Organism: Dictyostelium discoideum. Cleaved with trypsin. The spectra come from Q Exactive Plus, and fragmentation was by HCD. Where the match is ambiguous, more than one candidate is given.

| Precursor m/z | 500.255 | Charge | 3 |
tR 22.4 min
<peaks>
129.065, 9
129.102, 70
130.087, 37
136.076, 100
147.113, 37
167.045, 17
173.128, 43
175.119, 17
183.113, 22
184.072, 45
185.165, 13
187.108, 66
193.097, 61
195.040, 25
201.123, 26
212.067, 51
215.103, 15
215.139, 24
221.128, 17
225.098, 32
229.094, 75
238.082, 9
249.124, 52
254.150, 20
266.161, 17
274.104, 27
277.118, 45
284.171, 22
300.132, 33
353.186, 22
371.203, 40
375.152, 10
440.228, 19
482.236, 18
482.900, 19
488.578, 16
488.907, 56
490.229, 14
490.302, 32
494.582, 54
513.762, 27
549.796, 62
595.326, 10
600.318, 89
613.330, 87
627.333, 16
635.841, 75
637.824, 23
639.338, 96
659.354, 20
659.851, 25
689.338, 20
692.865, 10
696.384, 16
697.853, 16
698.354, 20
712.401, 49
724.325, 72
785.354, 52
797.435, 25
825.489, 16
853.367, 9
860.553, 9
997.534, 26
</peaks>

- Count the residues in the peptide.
  The peptide has 14 residues.

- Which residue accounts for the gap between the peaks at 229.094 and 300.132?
  The two peaks differ by 71.038; this matches alanine (A), residue mass 71.037.

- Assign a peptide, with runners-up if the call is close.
  1) NNATTGDIVLESHK [99%]

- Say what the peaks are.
  129.102 [y1-H2O], 130.087 [y1-NH3], 147.113 [y1], 212.067 [b2-NH3], 229.094 [b2], 266.161 [y2-H2O], 274.104 [int. TGD], 284.171 [y2], 300.132 [b3], 371.203 [y3], 375.152 [int. TTGD], 482.236 [y4-H2O], 494.582 [prec-NH3+++], 549.796 [y10++], 595.326 [y5-H2O], 600.318 [y11++], 613.330 [y5], 627.333 [y12-NH3++], 635.841 [y12++], 692.865 [y13++], 712.401 [y6], 825.489 [y7], 997.534 [y9]

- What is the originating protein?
  Uncharacterized protein (DDB_G0272502, Q8T268), residues 1055 to 1068.

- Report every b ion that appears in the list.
  b2 and b3.

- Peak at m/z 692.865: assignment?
  Peak at m/z 692.865, assigned y13++: the last 13 residues (NATTGDIVLESHK), charge 2+.